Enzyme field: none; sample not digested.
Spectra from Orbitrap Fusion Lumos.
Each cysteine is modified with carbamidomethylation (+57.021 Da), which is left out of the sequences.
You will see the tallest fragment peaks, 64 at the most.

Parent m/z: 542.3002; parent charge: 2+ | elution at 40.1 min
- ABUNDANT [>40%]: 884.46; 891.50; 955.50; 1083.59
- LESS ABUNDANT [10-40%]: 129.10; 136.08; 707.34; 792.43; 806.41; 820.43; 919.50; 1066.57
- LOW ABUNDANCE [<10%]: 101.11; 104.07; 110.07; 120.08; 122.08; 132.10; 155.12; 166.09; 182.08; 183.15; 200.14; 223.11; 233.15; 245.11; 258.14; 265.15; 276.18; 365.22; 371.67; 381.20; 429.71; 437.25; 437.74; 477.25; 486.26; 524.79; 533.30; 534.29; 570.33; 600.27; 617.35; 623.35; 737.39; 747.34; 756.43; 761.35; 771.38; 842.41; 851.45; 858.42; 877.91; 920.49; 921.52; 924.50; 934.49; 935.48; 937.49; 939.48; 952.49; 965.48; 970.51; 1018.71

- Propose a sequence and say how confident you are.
  KAFNRFSTL (99%)

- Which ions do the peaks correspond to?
  101.11: a1, 120.08: immonium F, 132.10: y1, 200.14: b2, 233.15: y2, 533.30: precursor-H2O++, 617.35: b5, 623.35: y5, 737.39: y6, 851.45: b7, 884.46: y7, 924.50: a8, 934.49: b8-H2O, 935.48: b8-NH3, 937.49: y8-H2O, 952.49: b8, 955.50: y8, 1083.59: precursor

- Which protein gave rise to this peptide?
  Zinc finger protein 107 (ZNF107, Q9UII5, Homo sapiens), residues 475 to 483.